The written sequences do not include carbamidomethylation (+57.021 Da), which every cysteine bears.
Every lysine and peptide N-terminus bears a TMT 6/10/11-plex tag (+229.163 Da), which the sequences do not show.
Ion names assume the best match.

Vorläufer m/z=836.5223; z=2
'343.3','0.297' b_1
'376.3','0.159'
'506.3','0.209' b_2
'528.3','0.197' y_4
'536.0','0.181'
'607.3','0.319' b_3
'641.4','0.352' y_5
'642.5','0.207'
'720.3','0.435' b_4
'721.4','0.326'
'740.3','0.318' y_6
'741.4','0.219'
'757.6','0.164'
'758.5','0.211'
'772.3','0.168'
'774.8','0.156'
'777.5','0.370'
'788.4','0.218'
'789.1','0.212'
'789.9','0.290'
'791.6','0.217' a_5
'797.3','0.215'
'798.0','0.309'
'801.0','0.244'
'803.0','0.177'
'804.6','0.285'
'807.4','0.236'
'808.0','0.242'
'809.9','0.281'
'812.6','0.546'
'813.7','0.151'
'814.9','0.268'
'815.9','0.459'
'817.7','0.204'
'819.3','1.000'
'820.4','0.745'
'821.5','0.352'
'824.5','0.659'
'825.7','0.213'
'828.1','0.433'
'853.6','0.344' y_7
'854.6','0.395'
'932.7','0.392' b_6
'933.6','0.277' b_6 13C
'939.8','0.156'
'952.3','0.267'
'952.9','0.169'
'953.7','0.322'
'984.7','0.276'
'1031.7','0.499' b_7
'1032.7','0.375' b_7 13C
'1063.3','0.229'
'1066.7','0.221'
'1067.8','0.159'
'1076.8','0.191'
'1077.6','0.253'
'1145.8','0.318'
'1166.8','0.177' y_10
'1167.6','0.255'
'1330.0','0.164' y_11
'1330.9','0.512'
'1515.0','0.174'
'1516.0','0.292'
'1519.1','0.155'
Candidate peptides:
#1 LYTLVLVLQPQR (very high)
Modified residues: only the fixed ones
Elemental formula: C76[13C]4H135N18[15N]O19
Mass error: +0.9 ppm
Share of listed intensity explained: 24%
Backbone bonds with an ion: 8 of 11
Organism: Homo sapiens

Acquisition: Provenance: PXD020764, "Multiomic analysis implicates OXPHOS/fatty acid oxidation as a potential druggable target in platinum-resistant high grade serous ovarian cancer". This sample is of Homo sapiens origin. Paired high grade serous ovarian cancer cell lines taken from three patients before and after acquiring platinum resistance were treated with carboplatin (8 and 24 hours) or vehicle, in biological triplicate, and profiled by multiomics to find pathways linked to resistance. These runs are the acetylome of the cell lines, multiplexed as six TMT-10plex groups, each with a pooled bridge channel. The sample: material: cells; health: high grade serous ovarian cancer; extract: acetyl-lysine peptide enrichment (acetylome); multiplexed conditions: cell line pairs (platinum-sensitive and resistant), carboplatin 8 h, 24 h or vehicle, plus bridge channel. Peptides were produced with trypsin as the protease. Instrument and fragmentation method: Orbitrap Fusion, CID. The fragment scans are low resolution (about ±0.5 m/z).